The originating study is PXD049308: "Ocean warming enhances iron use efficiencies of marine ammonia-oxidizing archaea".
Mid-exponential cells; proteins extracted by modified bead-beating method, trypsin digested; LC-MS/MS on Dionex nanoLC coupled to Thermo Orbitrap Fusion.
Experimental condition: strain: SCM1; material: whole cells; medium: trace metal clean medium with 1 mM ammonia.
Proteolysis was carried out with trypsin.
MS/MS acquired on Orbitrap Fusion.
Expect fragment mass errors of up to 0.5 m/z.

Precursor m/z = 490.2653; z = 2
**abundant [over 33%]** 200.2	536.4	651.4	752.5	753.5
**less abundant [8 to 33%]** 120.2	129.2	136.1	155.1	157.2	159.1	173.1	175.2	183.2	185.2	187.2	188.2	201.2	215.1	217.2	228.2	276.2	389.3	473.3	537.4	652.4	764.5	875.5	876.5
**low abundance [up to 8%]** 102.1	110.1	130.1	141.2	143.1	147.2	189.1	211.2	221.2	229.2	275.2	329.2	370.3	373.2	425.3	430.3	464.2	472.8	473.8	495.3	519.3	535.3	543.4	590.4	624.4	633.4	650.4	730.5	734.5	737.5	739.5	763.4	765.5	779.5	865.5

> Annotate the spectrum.
y6 = 752.5, a2 = 200.2, y6 isotope = 753.5, y5 = 651.4, y4 = 536.4, b2 = 228.2, y1 = 175.2, imm(F) = 120.2, y5 isotope = 652.4, y4 isotope = 537.4, y3 = 389.3, y1-H2O = 157.2, y2 = 276.2, y4-NH3 = 519.3, y6-H2O = 734.5, y5-H2O = 633.4, b2-NH3 = 211.2, b3 = 329.2, y7 = 865.5

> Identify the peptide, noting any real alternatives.
  NLTDFLTR	very strong, 99%